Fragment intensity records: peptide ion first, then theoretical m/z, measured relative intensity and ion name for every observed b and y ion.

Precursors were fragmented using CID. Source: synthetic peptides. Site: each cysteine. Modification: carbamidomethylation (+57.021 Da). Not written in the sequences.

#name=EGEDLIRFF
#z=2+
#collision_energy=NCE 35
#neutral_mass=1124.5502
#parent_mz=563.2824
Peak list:
166.086|50 (y1)
313.155|360 (y2)
316.114|30 (b3)
407.209|10 (b7^2)
431.141|30 (b4)
469.256|999 (y3)
470.250|210 (y7^2)
480.743|150 (b8^2)
498.761|50 (y8^2)
544.225|130 (b5)
582.340|759 (y4)
657.309|130 (b6)
695.424|110 (y5)
810.451|100 (y6)
813.410|170 (b7)
939.493|20 (y7)
960.479|90 (b8)

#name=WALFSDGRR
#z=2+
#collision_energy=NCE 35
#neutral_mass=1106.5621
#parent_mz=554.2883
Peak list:
175.119|250 (y1)
252.138|11 (y4^2)
258.124|543 (b2)
331.220|22 (y2)
369.188|87 (y6^2)
371.208|478 (b3)
388.242|999 (y3)
425.730|510 (y7^2)
461.249|185 (y8^2)
467.233|33 (b8^2)
503.268|65 (y4)
518.276|109 (b4)
590.300|43 (y5)
720.335|717 (b6)
737.369|43 (y6)
850.453|22 (y7)
933.458|282 (b8)

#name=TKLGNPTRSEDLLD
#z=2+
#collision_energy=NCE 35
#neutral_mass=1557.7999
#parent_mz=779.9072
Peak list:
343.234|40 (b3)
424.211|10 (y7^2)
514.298|30 (b5)
523.262|20 (y9^2)
542.791|40 (b10^2)
580.283|10 (y10^2)
600.304|150 (b11^2)
604.282|10 (y5)
611.351|30 (b6)
656.846|300 (b12^2)
665.336|60 (y12^2)
691.314|50 (y6)
712.399|130 (b7)
713.388|999 (b13^2)
729.383|60 (y13^2)
847.416|20 (y7)
868.500|60 (b8)
955.532|10 (b9)
1045.516|170 (y9)
1084.575|80 (b10)
1159.559|20 (y10)
1199.601|60 (b11)
1216.580|90 (y11)
1312.686|30 (b12)
1329.664|110 (y12)